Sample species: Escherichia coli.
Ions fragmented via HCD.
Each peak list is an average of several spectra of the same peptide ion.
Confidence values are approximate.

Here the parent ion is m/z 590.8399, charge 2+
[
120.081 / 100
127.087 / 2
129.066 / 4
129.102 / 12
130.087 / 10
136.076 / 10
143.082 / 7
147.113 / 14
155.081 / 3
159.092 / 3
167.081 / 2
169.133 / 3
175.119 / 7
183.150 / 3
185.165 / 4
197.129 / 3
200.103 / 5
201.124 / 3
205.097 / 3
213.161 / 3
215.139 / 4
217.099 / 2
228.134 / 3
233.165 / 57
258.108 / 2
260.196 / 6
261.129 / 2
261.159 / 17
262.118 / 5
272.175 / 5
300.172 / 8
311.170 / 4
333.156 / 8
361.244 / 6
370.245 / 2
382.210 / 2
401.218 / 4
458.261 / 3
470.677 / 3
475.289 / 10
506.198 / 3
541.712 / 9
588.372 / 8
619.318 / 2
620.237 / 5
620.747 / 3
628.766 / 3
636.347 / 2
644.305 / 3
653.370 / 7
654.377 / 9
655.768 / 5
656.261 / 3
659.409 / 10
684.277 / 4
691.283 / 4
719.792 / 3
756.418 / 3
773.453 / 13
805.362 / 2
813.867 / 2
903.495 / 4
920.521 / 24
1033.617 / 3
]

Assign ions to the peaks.
147.113 y(1) +K, 260.196 y(2) +I, 361.244 y(3) +T, 475.289 y(4) +N, 588.372 y(5) +L, 659.409 y(6) +A, 773.453 y(7) +N, 920.521 y(8) +F, 261.159 b(2) +FL, 129.102 y(1)-H2O, 130.087 y(1)-NH3, 458.261 y(4)-NH3, 756.418 y(7)-NH3, 233.165 a(2), 197.129 internal TI-H2O, 215.139 internal TI, 228.134 internal LN, 262.118 internal FN, 333.156 internal FNA, 120.081 immonium F

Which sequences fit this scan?
- FLFNALNTIK | firm, 99%

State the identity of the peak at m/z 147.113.
It is y(1) at m/z 147.113: the last residue (K), charge 1+.

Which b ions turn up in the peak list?
b2.

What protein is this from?
Sensor histidine kinase BtsS (btsS, P0AD14), residues 383 to 392.